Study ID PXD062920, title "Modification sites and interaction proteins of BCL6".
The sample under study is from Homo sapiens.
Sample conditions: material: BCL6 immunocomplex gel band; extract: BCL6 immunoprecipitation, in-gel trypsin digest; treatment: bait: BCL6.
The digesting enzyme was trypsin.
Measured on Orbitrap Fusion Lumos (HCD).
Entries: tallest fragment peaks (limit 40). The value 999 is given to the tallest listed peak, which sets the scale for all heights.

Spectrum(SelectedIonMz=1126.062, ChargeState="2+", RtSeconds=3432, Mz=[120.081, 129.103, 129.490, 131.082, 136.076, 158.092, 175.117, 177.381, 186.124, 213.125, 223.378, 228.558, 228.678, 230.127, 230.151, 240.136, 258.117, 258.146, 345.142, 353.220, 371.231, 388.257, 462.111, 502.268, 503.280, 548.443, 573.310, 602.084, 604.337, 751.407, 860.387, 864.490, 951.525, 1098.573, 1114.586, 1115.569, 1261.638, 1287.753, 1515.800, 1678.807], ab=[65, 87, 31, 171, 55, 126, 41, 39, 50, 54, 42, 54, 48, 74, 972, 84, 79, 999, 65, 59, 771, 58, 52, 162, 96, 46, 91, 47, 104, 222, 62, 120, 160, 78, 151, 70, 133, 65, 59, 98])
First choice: (+57.02)-TVLMAC(+57.02)SGLFYSIFTDQLK
ID confidence: fair
Lower-ranked matches: -
Explained peaks: {"120.081": "F immonium", "129.103": "y1-H2O", "131.082": "a1", "136.076": "Y immonium", "230.151": "a2", "240.136": "b2-H2O", "258.146": "b2", "345.142": "int TDQ", "353.220": "b3-H2O", "371.231": "b3", "388.257": "y3", "502.268": "b4", "503.280": "y4", "573.310": "b5", "604.337": "y5", "751.407": "y6", "864.490": "y7", "951.525": "y8", "1114.586": "y9", "1261.638": "y10", "1678.807": "y14"}